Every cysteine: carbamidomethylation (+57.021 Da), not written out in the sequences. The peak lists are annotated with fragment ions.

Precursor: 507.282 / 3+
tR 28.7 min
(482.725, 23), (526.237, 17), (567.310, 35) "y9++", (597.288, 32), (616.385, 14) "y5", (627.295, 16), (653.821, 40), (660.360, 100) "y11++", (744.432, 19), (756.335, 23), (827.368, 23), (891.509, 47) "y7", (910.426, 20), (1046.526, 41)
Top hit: TVSVNQFQVKDVR
Estimated probability: 0.90
Runners-up: none in contention
Chemical formula: C66H110N20O21
Share of listed intensity explained: 44%
Cleavages seen: 4 of 12
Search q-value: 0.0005
Neutral mass: 1518.824 Da

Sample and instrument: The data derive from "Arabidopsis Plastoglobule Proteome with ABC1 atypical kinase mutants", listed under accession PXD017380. Organism(s): Arabidopsis thaliana. Sample details: strain: Col-0; time: 2.5 weeks growth; medium: soil, 16 hour photoperiod. The digestion used trypsin. These spectra were measured on Q Exactive.